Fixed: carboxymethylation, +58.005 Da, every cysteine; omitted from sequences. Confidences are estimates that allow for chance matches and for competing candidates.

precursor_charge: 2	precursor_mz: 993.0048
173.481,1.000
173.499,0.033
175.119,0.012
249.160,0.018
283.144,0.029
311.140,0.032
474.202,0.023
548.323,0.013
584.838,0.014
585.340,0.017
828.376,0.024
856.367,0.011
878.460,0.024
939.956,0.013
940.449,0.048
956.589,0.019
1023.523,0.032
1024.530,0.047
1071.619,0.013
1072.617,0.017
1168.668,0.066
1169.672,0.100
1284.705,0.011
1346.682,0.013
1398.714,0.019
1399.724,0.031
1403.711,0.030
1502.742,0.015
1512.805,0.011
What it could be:
1. FYYIDDPN[Deamidated]GLTVNIIAR (fairly confident)
Elemental formula: C92H137N21O28
Calculated monoisotopic mass: 1983.9942 Da
Precursor mass error: +0.4 ppm
Bonds covered: 7 of 16
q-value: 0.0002
Measured neutral mass: 1983.995 Da
Stretches of unproven order: F1-Y2, G9-A16
Identified fragments: y1+ at 175.119, a2+ at 283.144, b2+ at 311.140, b3+ at 474.202, y11++ at 584.838, y11++ 13C at 585.340, y9+ at 956.589, y10+ at 1071.619, y10+ 13C at 1072.617, y11+ at 1168.668, y13+ at 1398.714, y13+ 13C at 1399.724

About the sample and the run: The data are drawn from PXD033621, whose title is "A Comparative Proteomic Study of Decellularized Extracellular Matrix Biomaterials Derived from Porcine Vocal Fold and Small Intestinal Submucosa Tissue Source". Sampled organism(s): Sus scrofa. The digesting enzyme was trypsin. Tandem mass spectra were obtained on Orbitrap Fusion.